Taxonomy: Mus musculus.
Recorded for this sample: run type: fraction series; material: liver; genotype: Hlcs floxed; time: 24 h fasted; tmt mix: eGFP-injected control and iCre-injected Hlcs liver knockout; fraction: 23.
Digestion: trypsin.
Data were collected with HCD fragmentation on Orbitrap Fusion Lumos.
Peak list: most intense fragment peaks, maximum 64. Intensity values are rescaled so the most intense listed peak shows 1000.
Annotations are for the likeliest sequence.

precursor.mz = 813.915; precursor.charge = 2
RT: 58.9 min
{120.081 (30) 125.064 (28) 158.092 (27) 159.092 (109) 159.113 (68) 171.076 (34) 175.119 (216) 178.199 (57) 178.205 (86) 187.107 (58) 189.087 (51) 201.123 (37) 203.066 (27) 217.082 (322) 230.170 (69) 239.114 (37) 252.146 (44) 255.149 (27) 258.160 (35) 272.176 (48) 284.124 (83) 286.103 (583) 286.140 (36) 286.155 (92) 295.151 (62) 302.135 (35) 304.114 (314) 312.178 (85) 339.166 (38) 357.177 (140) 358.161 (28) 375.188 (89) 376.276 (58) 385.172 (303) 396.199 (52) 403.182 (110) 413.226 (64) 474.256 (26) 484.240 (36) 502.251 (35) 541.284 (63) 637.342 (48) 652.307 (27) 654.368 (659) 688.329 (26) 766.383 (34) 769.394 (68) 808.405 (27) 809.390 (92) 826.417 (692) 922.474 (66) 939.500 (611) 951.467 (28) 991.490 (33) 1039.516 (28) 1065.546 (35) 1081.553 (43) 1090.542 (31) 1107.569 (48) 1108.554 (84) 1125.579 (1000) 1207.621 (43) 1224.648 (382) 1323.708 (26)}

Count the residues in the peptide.
14 residues.

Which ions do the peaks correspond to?
175.119 is y(1), 312.178 is y(2), 413.226 is y(3), 541.284 is y(4), 654.368 is y(5), 769.394 is y(6), 826.417 is y(7), 939.500 is y(8), 1125.579 is y(9), 1224.648 is y(10), 1323.708 is y(11), 217.082 is b(2), 304.114 is b(3), 403.182 is b(4), 502.251 is b(5), 688.329 is b(6), 158.092 is y(1)-NH3, 295.151 is y(2)-NH3, 396.199 is y(3)-NH3, 637.342 is y(5)-NH3, 808.405 is y(7)-H2O, 809.390 is y(7)-NH3, 922.474 is y(8)-NH3, 1107.569 is y(9)-H2O, 1108.554 is y(9)-NH3, 1207.621 is y(10)-NH3, 286.103 is b(3)-H2O, 385.172 is b(4)-H2O, 484.240 is b(5)-H2O, 189.087 is a(2), 375.188 is a(4), 474.256 is a(5), 159.113 is internal-SV-CO, 187.107 is internal-SV, 203.066 is internal-DS, 239.114 is internal-TH, 258.160 is internal-VW-CO, 284.124 is internal-DSV-H2O, 286.140 is internal-LGD, 286.155 is internal-VW, 302.135 is internal-DSV, 357.177 is internal-DLQ, 159.092 is W immonium

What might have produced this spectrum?
* TDSVVWLGDLQTHR | 99%